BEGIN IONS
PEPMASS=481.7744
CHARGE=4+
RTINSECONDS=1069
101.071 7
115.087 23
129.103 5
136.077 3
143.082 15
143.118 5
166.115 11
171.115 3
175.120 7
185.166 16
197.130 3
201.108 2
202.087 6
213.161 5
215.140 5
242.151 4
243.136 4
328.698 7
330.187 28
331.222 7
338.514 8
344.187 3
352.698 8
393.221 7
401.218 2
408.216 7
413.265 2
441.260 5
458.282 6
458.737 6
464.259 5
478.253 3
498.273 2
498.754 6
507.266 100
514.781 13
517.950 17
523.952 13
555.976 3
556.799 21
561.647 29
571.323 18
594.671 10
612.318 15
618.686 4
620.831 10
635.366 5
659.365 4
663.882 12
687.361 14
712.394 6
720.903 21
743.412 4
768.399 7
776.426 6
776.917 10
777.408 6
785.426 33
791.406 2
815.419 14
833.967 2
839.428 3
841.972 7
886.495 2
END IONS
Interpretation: AAVIENGKITAAPELDRR 0.99
Modifications: none
Elemental formula: C82H142N26O27
Cleavages seen: 12 of 17
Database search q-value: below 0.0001
Precursor neutral mass: 1923.068 Da
Interpreted peaks: 115.087 -> a2; 143.082 -> b2; 143.118 -> int. AV-CO; 166.115 -> y2++; 171.115 -> int. AV; 175.120 -> y1; 185.166 -> int. VI-CO; 197.130 -> int. IT-H2O; 213.161 -> int. VI; 215.140 -> int. IT; 242.151 -> b3; 243.136 -> int. IE; 331.222 -> y2; 393.221 -> y6++; 464.259 -> y8++; 514.781 -> y9++; 523.952 -> y14+++; 561.647 -> y15+++; 571.323 -> y10++; 594.671 -> y16+++; 635.366 -> y11++; 663.882 -> y12++; 712.394 -> y13-NH3++; 720.903 -> y13++; 768.399 -> y6-NH3; 776.426 -> y14-H2O++; 776.917 -> y14-NH3++; 785.426 -> y6; 841.972 -> y15++

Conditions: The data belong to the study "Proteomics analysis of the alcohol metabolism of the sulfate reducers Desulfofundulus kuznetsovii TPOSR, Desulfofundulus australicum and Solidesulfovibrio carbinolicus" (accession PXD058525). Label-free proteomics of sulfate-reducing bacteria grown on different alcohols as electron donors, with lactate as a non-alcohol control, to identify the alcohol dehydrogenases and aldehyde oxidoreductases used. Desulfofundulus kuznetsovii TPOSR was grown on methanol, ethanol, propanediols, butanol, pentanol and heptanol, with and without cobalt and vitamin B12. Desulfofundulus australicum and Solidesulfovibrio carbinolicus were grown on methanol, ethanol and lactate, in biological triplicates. Experimental condition: material: cells; genotype: wild type; treatment: electron donor: ethanol; dose: 20 mM; medium: sulfate basal medium with cobalt and vitamin B12; time: mid-exponential phase. The digesting enzyme was trypsin. Precursors were fragmented using HCD; instrument: Orbitrap Exploris 480.